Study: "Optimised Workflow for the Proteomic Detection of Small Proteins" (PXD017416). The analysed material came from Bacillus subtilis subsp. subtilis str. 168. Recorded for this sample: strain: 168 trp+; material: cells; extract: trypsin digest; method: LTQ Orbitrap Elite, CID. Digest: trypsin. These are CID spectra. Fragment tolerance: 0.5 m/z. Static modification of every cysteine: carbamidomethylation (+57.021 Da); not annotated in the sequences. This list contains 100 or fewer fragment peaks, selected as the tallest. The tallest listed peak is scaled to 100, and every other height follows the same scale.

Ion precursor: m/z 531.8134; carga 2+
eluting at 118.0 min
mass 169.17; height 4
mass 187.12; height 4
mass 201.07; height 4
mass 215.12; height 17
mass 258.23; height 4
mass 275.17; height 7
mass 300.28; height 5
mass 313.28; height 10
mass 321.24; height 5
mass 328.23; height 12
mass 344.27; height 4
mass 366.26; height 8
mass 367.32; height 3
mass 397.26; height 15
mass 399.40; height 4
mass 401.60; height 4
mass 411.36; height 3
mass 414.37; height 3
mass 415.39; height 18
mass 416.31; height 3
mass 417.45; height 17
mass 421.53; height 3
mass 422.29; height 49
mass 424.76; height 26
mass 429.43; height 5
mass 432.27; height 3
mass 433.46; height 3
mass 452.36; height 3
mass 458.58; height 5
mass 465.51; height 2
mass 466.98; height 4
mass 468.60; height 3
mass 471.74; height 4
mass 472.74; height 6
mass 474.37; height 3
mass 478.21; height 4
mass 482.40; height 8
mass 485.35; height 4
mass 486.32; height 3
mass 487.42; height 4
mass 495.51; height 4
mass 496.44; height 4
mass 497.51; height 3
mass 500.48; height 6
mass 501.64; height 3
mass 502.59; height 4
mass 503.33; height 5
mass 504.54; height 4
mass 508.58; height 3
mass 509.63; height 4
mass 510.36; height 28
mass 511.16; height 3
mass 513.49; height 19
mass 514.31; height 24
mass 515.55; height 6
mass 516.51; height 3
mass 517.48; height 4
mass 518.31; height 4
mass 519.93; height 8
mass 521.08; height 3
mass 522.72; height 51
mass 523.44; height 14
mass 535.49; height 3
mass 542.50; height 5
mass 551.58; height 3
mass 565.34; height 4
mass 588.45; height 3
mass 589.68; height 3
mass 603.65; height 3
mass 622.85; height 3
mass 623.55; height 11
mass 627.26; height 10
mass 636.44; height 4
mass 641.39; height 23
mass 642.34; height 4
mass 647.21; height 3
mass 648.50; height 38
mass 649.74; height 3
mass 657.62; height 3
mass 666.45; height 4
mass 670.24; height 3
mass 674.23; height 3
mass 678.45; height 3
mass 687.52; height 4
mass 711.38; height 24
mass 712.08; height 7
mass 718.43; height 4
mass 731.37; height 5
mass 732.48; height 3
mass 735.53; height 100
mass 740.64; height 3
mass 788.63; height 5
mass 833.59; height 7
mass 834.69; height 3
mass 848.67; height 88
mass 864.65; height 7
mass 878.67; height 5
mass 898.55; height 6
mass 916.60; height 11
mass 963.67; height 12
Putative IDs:
1. VDISILFQK (99%)
Calculated monoisotopic mass: 1061.6121 Da | Error: +0.1 ppm | Explained intensity: 58% | Bond coverage: 8 of 8 | Protein match: tRNA nuclease WapA (wapA, Q07833) | Protein positions: 1582-1590 | Protein's organism: Bacillus subtilis | Residues whose order the peaks leave open: none
Fragment ions:
m/z 215.12: b2
m/z 258.23: y2-NH3
m/z 275.17: y2
m/z 300.28: a3
m/z 328.23: b3
m/z 397.26: b4-H2O
m/z 415.39: b4
m/z 416.31: b4 isotope
m/z 422.29: y3
m/z 424.76: y7++
m/z 510.36: b5-H2O
m/z 522.72: parent-H2O++
m/z 535.49: y4
m/z 623.55: b6-H2O
m/z 641.39: b6
m/z 642.34: b6 isotope
m/z 648.50: y5
m/z 735.53: y6
m/z 788.63: b7
m/z 848.67: y7
m/z 898.55: b8-H2O
m/z 916.60: b8
m/z 963.67: y8